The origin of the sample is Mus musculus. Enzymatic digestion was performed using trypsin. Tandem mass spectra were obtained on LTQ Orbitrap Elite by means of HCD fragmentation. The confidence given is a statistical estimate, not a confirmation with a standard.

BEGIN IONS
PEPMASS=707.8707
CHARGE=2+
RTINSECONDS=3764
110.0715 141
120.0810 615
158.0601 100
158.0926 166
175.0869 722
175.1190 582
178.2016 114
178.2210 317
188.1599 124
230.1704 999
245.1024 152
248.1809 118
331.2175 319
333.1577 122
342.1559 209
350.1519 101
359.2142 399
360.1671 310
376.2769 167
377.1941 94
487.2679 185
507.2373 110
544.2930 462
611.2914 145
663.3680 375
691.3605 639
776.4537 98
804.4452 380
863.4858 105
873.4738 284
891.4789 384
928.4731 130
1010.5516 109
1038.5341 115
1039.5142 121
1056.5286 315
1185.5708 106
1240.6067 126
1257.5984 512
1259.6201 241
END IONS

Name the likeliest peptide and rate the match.
(tmt)-EQGFLSYWR (0.99)

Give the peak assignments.
175.1190 -> y_1; 611.2914 -> y_4; 928.4731 -> y_7; 1056.5286 -> y_8; 359.2142 -> b_1; 487.2679 -> b_2; 544.2930 -> b_3; 691.3605 -> b_4; 804.4452 -> b_5; 891.4789 -> b_6; 1240.6067 -> b_8; 158.0926 -> y_1-17; 507.2373 -> y_3-17; 1039.5142 -> y_8-17; 873.4738 -> b_6-18; 331.2175 -> a_1; 663.3680 -> a_4; 776.4537 -> a_5; 863.4858 -> a_6; 333.1577 -> internal QGF; 350.1519 -> internal YW; 120.0810 -> imm. F; 230.1704 -> tag ion

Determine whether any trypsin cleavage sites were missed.
It has none.